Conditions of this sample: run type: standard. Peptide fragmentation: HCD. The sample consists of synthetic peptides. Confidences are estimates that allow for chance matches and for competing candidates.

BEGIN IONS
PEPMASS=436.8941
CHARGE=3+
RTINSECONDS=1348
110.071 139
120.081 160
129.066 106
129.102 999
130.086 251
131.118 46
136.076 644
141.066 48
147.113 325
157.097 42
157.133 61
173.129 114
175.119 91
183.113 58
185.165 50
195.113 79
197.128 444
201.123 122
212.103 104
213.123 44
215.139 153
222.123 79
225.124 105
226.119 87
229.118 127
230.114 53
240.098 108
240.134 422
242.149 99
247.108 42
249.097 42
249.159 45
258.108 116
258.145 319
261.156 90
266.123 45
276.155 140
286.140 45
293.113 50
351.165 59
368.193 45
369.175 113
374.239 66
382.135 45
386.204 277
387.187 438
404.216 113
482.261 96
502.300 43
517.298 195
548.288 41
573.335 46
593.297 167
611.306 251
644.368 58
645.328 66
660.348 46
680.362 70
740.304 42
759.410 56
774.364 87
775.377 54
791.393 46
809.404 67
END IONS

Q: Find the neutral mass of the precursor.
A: In daltons, 1307.660, from (m/z − 1.00728) × 3.

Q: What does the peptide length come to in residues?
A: The peptide is 10 residues long.

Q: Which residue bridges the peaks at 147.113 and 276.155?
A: For a gap of 129.042, the match is glutamate (E), with residue mass 129.043.

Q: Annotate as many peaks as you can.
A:
- y1 +K, 147.11
- y2 +E, 276.16
- y3 +Q, 404.22
- y4 +L, 517.30
- y5 +Y, 680.36
- y6 +E, 809.40
- y1-H2O, 129.10
- y1-NH3, 130.09
- y2-H2O, 258.15
- y3-H2O, 386.20
- y3-NH3, 387.19
- y6-H2O, 791.39
- b2-H2O, 225.12
- b4-H2O, 482.26
- b5-H2O, 611.31
- b6-H2O, 774.36
- a2, 215.14
- internal QE-CO, 230.11
- internal QE-H2O, 240.10
- internal LQ, 242.15
- internal QE, 258.11
- internal EY, 293.11
- imm Y, 136.08

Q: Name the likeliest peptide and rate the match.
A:
1. ELEKEYLQEK | very strong